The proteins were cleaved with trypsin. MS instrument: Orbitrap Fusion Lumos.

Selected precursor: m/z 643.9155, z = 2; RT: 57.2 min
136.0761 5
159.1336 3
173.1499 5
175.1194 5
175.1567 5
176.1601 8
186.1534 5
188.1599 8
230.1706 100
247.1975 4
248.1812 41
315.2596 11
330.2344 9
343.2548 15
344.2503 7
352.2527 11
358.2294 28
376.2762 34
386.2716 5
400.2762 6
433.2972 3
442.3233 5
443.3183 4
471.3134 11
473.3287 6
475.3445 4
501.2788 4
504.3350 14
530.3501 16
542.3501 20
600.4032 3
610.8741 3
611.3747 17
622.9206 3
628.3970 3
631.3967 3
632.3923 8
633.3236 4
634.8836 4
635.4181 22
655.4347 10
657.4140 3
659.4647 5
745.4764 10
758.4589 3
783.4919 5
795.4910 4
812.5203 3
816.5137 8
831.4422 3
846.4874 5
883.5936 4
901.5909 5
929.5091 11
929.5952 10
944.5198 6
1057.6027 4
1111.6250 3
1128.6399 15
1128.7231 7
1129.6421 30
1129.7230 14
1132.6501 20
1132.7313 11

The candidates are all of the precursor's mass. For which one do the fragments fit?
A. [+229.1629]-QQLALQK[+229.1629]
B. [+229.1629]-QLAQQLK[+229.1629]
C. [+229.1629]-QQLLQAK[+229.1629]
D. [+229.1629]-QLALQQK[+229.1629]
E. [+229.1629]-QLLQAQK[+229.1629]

D

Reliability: 99%
Peaks accounted for:
  230.17 cleaved tag
  330.23 a1
  358.23 b1
  376.28 y1
  443.32 a2
  471.31 b2
  504.34 y2
  542.35 b3
  632.39 y3
  655.43 b4
  745.48 y4
  783.49 b5
  816.51 y5
  929.60 y6
Probably mixed in: [+229.1629]-LVGGTTPGK[+229.1629]/2 at m/z 644.41, with y2 433.30, b2 442.32, y3 530.35, y4 631.40, b5 657.41, b6 758.46, y7 846.49